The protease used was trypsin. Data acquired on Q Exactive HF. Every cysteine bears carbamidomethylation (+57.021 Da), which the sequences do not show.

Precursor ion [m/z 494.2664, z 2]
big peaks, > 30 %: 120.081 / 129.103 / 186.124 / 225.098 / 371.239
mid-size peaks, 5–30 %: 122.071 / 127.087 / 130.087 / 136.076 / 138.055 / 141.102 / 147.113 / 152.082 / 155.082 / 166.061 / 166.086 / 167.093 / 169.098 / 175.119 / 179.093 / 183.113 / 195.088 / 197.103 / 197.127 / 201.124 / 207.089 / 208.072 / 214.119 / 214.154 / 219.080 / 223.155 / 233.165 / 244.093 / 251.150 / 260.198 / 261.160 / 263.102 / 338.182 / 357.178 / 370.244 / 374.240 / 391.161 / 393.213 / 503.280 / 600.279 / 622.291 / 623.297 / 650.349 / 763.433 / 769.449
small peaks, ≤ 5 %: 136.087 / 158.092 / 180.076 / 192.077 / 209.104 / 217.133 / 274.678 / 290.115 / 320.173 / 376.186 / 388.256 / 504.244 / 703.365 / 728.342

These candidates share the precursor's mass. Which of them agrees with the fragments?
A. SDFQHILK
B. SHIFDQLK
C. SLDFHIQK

Answer: B
Matching the b and y ions to the spectrum gives 3 for A, 10 for B and 5 for C.

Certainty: very strong
Fragment ions:
- 120.081: F immonium
- 129.103: y1-H2O
- 130.087: y1-NH3
- 147.113: y1
- 197.103: a2
- 207.089: b2-H2O
- 225.098: b2
- 260.198: y2
- 320.173: b3-H2O
- 338.182: b3
- 357.178: internal DQL
- 370.244: y3-H2O
- 376.186: internal IFD
- 388.256: y3
- 391.161: internal FDQ
- 503.280: y4
- 504.244: internal IFDQ
- 600.279: b5
- 650.349: y5
- 728.342: b6
- 763.433: y6